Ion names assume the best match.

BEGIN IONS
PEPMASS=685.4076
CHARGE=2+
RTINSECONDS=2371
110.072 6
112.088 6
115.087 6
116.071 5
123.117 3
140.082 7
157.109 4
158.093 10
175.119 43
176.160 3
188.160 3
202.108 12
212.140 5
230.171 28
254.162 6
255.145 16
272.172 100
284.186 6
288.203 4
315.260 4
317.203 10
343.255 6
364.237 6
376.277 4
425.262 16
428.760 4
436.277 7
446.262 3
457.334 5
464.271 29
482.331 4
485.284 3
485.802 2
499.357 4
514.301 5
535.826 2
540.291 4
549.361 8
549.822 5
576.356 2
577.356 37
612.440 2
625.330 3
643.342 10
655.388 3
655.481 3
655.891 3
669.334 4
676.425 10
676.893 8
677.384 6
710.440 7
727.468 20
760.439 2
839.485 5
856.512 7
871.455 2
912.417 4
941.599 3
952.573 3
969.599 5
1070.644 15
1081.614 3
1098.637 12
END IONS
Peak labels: y1 175.119; y2 272.172; y4 514.301; y5 643.342; y7 871.455; b1 343.255; b2 499.357; b3 612.440; b4 727.468; b4^2+ 364.237; b5 856.512; b5^2+ 428.760; b6 969.599; b7 1098.637; b7^2+ 549.822; y1-18 157.109; y1-17 158.093; y2-18 254.162; y2-17 255.145; y5-18 625.330; b2-17 482.331; b4-17 710.440; b5-17 839.485; b6-17 952.573; b7-17 1081.614; a1 315.260; a6 941.599; a7 1070.644; prec-17^2+ 676.893; R-17 immonium 112.088; whole tag 230.171
Hits:
* (+229.16)-IRIDELEPR - very strong
Modifications: a TMT 6/10/11-plex tag on the N-terminus | Chemical formula: C57[13C]4H105N16[15N]O18 | Protein match: Neutral alpha-glucosidase AB (Ganab, Q8BHN3) | Location: 101-109 | Protein's organism: Mus musculus | Measured neutral mass: 1368.801 Da | Order not shown by the fragments: none

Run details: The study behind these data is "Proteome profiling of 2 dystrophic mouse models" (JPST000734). In terms of species, the sample is from Mus musculus. Conditions of this sample: strain: C57BL/6 background; material: tibialis anterior muscle; health: mixed: healthy and Duchenne muscular dystrophy models; time: 80 weeks of age; multiplexed genotypes: wild type, mdx, mdx52 (3 mice each); fraction: IEF fraction 62. Proteins were cut into peptides with trypsin. Acquired on Q Exactive with HCD.